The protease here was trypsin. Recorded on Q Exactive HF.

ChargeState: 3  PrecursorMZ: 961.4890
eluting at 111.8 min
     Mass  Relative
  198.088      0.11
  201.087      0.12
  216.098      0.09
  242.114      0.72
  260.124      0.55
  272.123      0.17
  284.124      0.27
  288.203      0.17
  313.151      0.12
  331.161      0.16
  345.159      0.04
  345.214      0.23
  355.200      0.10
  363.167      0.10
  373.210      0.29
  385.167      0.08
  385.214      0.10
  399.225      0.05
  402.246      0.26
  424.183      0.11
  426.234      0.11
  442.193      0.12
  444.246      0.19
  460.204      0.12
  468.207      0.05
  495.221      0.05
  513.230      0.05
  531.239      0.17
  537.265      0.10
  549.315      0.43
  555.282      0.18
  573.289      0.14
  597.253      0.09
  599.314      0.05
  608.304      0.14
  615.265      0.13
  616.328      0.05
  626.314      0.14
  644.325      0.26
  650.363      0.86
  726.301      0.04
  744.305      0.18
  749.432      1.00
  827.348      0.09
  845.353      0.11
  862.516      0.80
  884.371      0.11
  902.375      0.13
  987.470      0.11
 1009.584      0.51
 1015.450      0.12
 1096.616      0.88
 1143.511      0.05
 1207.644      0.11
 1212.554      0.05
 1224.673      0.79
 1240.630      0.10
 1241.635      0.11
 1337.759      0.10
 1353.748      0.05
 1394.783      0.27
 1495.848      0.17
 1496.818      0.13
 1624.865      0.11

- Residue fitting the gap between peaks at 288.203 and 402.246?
  Between the peaks lies a gap of 114.043, matching asparagine (N), for which the residue mass is 114.043.

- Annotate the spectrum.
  {"288.203": "y2+ +IR", "402.246": "y3+ +N", "549.315": "y4+ +F", "650.363": "y5+ +T", "749.432": "y6+ +V", "862.516": "y7+ +I", "1009.584": "y8+ +F", "1096.616": "y9+ +S", "1224.673": "y10+ +Q", "1337.759": "y11+ +I", "1394.783": "y12+ +G", "1624.865": "y14+ +ET", "260.124": "b3+ +STA", "373.210": "b4+ +I", "444.246": "b5+ +A", "573.289": "b6+ +E", "644.325": "b7+ +A", "1207.644": "y10-NH3+", "242.114": "b3-H2O+", "355.200": "b4-H2O+", "426.234": "b5-H2O+", "555.282": "b6-H2O+", "626.314": "b7-H2O+", "345.214": "a4+", "616.328": "a7+", "198.088": "internal QS-H2O", "201.087": "internal AE", "216.098": "internal QS", "272.123": "internal AEA", "284.124": "internal PAD", "345.159": "internal QSF-H2O", "363.167": "internal QSF", "615.265": "internal PADTTE"}

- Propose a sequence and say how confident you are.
  STAIAEAPADTTEETGIQSFIVTFNIR (0.99)

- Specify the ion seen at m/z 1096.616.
  m/z: 1096.616 | Ion: y9+ | Description: the last 9 residues (SFIVTFNIR), charge 1+

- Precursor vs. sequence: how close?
  Error in ppm: +3.7 (calculated m/z 961.4855).

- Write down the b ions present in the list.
  b3, b4, b5, b6 and b7.